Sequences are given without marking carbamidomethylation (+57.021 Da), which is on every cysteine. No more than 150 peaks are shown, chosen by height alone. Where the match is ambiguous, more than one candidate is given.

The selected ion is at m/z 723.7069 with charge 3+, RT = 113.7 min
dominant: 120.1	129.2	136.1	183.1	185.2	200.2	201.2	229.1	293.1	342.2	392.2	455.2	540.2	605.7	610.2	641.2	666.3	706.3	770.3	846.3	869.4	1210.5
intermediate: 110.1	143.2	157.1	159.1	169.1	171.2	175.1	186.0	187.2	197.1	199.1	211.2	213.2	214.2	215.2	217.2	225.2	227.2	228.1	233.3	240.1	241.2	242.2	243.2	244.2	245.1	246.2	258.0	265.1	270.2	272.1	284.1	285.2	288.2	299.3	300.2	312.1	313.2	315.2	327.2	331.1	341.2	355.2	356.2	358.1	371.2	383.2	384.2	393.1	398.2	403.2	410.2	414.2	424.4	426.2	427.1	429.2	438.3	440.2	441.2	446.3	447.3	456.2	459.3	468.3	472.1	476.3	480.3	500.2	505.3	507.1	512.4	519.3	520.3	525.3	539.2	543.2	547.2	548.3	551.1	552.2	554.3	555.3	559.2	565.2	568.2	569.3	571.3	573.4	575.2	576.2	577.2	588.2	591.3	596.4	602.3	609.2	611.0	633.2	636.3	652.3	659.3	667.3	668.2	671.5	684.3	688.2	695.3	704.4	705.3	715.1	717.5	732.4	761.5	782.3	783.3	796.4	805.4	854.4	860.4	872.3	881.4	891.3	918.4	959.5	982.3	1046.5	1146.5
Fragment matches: 120.1 (immonium F), 136.1 (immonium Y), 175.1 (y1), 228.1 (y2-H2O), 246.2 (y2), 265.1 (a2), 293.1 (b2), 392.2 (b3), 393.1 (y3), 480.3 (b9(2+)), 505.3 (b4), 540.2 (y4), 576.2 (b5), 605.7 (y10(2+)), 641.2 (y5), 732.4 (b7), 770.3 (y6), 846.3 (b8), 869.4 (y7), 959.5 (b9), 982.3 (y8), 1210.5 (y10)
Sequence: YEVIAGVNIPMLVETFM(ox)AR
Confidence: very high
Formula: C98H157N23O28S2; Theoretical neutral mass: 2168.1010 Da; Share of listed intensity explained: 21%; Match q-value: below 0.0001; Residues the ladder does not order: Y1-E2, G6-V7, P10-M11

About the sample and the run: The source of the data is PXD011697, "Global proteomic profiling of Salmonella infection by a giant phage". The sample under study is from Salmonella phage SPN3US. Sample conditions: material: cells; medium: M9CA medium with glucose. The proteins underwent trypsin digestion. Instrument | Orbitrap Fusion Lumos. Fragment m/z values are accurate only to about 0.5.